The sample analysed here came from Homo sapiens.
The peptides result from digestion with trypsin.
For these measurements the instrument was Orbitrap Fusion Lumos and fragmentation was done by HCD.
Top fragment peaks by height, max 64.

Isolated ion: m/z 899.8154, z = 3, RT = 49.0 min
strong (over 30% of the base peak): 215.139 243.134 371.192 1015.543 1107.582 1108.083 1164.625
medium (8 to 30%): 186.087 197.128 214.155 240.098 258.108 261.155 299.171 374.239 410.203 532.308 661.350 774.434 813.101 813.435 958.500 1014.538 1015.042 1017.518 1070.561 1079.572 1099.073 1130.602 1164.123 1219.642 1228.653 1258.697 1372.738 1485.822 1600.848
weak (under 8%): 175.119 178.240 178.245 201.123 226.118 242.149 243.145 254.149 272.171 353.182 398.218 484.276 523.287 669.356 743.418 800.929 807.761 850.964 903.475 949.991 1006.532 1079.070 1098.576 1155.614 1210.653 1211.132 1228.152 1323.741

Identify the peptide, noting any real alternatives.
LEQLGQLDTVDLNKLNEIEGTLNK (0.99)

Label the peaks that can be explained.
261.155	y2 +NK
374.239	y3 +L
532.308	y5 +GT
661.350	y6 +E
774.434	y7 +I
903.475	y8 +E
1017.518	y9 +N
1130.602	y10 +L
1258.697	y11 +K
1372.738	y12 +N
1485.822	y13 +L
743.418	y13^2+
1600.848	y14 +D
800.929	y14^2+
958.500	y17^2+ +DTV
1015.042	y18^2+ +L
1079.070	y19^2+ +Q
1107.582	y20^2+ +G
1164.123	y21^2+ +L
1228.152	y22^2+ +Q
243.134	b2 +LE
371.192	b3 +Q
484.276	b4 +L
669.356	b6 +GQ
243.145	y2-H2O
949.991	y17-NH3^2+
1006.532	y18-NH3^2+
1070.561	y19-NH3^2+
1098.576	y20-H2O^2+
1099.073	y20-NH3^2+
1155.614	y21-NH3^2+
1219.642	y22-NH3^2+
353.182	b3-H2O
523.287	b5-H2O
1079.572	b10-H2O
215.139	a2
186.087	internal GQ
201.123	internal TV
214.155	internal QL-CO
240.098	internal EQ-H2O
242.149	internal QL
258.108	internal EQ
299.171	internal QLG
1015.543	y18^2+ isotope
1108.083	y20^2+ isotope
1164.625	y21^2+ isotope
1228.653	y22^2+ isotope

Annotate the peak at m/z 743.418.
m/z 743.418 is due to y13^2+, that is, the last 13 residues (LNKLNEIEGTLNK), charge 2+.